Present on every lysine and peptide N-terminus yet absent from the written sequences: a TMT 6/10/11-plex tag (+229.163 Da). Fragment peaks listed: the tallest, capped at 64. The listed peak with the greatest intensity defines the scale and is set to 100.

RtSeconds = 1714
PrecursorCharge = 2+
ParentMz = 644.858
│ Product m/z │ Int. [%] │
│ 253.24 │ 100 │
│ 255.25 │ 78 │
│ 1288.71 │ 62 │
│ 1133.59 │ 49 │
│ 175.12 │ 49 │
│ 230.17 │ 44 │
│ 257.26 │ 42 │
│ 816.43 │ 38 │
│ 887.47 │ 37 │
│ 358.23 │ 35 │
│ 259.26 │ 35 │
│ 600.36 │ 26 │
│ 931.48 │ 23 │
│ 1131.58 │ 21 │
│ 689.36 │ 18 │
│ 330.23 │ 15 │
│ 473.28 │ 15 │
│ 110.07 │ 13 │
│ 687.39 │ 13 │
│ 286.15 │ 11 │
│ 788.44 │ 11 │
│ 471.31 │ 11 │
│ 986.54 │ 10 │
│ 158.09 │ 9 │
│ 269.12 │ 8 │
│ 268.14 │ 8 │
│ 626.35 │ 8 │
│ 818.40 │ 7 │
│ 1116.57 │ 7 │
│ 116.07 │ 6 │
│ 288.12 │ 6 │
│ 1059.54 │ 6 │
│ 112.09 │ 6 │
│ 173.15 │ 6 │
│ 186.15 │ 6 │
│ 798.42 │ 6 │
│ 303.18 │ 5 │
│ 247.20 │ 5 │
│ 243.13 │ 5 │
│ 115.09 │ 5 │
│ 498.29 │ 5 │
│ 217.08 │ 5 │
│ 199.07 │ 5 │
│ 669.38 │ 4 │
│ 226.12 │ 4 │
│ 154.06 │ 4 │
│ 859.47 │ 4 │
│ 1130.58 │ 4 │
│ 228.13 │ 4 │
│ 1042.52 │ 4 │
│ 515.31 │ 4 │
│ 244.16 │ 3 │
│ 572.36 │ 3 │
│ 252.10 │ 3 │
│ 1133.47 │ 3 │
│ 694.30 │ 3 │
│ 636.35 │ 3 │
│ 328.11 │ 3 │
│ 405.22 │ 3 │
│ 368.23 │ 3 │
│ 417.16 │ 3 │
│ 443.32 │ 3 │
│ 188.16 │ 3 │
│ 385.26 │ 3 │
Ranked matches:
* QLESEAVQR: 99%
Formula: C51[13C]4H94N15[15N]O19; Matched intensity: 50%; Bond coverage: 8 of 8; Observed mass: 1287.701 Da; Order not fixed by the main ion series: none
What each peak is: 175.12 y1 | 303.18 y2 | 473.28 y4 | 689.36 y6 | 818.40 y7 | 931.48 y8 | 358.23 b1 | 471.31 b2 | 600.36 b3 | 687.39 b4 | 816.43 b5 | 887.47 b6 | 986.54 b7 | 158.09 y1-NH3 | 286.15 y2-NH3 | 669.38 b4-H2O | 798.42 b5-H2O | 330.23 a1 | 443.32 a2 | 572.36 a3 | 788.44 a5 | 859.47 a6 | 636.35 p-NH3^2 | 1288.71 p | 288.12 int(SEA) | 417.16 int(ESEA) | 112.09 imm(R-NH3) | 230.17 intact tag

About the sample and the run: The sample was obtained from Lathyrus oleraceus subsp. oleraceus. Enzyme used for proteolysis: trypsin. The experiment used Q Exactive as its mass spectrometer.